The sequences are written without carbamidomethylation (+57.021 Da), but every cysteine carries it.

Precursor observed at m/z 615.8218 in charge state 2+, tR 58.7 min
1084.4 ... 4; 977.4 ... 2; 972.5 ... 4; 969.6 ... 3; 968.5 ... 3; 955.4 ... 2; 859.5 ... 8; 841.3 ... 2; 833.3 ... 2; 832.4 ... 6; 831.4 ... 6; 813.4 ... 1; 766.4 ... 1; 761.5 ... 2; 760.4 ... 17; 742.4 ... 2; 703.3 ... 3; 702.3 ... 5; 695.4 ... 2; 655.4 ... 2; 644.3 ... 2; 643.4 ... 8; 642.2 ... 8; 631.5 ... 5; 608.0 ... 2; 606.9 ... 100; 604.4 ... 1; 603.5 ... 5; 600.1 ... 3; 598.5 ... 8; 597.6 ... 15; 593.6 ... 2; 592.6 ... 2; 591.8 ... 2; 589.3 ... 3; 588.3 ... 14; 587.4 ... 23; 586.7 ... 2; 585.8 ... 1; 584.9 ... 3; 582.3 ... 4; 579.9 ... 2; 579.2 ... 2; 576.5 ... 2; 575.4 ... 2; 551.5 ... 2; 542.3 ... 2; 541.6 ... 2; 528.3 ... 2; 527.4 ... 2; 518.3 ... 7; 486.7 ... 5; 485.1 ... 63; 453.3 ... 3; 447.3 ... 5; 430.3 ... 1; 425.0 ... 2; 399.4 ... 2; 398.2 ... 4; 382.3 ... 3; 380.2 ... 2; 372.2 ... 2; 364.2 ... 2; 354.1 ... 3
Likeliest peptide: EELVEIAYHK
Probability: 0.99
Modifications: none; Error: -0.1 ppm; Matched intensity: 39%; Protein match: DNA-directed RNA polymerase III subunit RPC1 (RPO31, P04051); Position in protein: 728-737; Precursor neutral mass: 1229.629 Da
Identified fragments:
precursor-H2O^2+: 606.9
y6: 760.4
y7: 859.5
y4: 518.3
y5: 631.5
y3: 447.3
y8: 972.5
b5-H2O: 582.3
b3-H2O: 354.1
b4-H2O: 453.3
b6-H2O: 695.4
y6 iso1: 761.5
y6-H2O: 742.4

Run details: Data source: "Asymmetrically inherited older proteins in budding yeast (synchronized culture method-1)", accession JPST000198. Organism(s): Saccharomyces cerevisiae. The sample: material: daughter cells; treatment: alpha-factor synchronization; time: one cell cycle after G1 release; fraction: fraction 5. Proteins were subjected to digestion with trypsin. Instrument = LTQ Orbitrap. Fragment tolerance: 0.5 m/z.